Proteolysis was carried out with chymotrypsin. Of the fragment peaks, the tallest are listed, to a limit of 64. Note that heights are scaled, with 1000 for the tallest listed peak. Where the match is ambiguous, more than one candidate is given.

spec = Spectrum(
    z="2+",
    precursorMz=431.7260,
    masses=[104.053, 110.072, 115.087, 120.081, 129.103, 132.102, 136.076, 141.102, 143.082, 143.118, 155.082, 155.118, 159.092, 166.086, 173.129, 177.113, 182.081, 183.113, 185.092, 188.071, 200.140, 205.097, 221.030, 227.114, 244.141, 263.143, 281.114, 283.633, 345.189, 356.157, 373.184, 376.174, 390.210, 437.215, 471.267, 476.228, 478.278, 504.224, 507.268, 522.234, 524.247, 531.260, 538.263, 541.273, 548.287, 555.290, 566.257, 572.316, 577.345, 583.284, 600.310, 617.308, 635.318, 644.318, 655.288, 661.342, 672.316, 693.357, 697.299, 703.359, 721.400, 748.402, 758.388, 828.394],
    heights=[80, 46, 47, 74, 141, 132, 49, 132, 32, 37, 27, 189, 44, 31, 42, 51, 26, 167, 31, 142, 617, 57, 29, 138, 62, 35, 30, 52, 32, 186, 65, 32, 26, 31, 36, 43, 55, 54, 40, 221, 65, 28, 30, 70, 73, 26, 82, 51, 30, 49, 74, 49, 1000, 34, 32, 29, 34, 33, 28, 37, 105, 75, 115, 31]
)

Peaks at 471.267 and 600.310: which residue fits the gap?
Gap of 129.043 observed, consistent with residue mass 129.043 for glutamate (E).

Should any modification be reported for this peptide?
No, none.

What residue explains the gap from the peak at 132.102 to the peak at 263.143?
With a residue mass of 131.040, methionine (M) matches the gap of 131.041.

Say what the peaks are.
ion	m/z
imm(M)	104.053
y1	132.102
a2	200.140
SR internal	244.141
y2	263.143
SRE internal	373.184
b4	471.267
SREM internal	504.224
y4-NH3	531.260
y4	548.287
a5	572.316
b5-NH3	583.284
b5	600.310
y5-H2O	617.308
y5	635.318
y6	748.402

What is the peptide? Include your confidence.
NISREML - 0.90; or NLSREML - 0.10
These differ only by I and L, which have the same mass.